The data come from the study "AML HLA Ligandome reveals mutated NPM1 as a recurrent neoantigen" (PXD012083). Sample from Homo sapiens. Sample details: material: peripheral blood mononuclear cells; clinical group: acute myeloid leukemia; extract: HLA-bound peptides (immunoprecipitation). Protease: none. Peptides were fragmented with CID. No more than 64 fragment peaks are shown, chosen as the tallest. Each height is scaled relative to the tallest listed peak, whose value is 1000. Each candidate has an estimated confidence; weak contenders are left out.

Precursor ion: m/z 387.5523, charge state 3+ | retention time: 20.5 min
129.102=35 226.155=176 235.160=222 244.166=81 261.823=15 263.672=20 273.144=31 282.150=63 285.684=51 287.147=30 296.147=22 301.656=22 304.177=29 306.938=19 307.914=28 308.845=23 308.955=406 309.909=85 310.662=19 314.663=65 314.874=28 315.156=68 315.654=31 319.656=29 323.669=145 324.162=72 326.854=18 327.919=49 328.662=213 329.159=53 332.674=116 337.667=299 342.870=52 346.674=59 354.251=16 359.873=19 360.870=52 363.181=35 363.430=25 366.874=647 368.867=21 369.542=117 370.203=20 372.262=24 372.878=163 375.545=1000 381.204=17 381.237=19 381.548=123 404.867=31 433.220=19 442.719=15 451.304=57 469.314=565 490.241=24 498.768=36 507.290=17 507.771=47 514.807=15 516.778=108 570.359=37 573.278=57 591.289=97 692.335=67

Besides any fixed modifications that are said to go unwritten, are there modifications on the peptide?
None to report.

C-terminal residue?
Lysine [K].

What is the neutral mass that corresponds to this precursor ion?
The value is 1159.635 Da, the product of (m/z − 1.00728) and 3.

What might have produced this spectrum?
FREGTTPKPK - 0.99

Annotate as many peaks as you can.
129.102 → y1-H2O
226.155 → y2-H2O
235.160 → y4 2+
244.166 → y2
285.684 → y5 2+
287.147 → b2-NH3
296.147 → b5 2+
304.177 → b2
337.667 → b6-H2O 2+
346.674 → b6 2+
354.251 → y3-H2O
372.262 → y3
381.548 → precursor-H2O 3+
433.220 → b3
451.304 → y4-H2O
469.314 → y4
490.241 → b4
498.768 → b9-H2O 2+
507.290 → y9 2+
507.771 → b9 2+
570.359 → y5
573.278 → b5-H2O
591.289 → b5
692.335 → b6

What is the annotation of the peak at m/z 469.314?
m/z 469.314: y4, the last 4 residues (PKPK), charge 1+.

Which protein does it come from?
Large ribosomal subunit protein eL37 (RPL37, P61927), residues 78 to 87.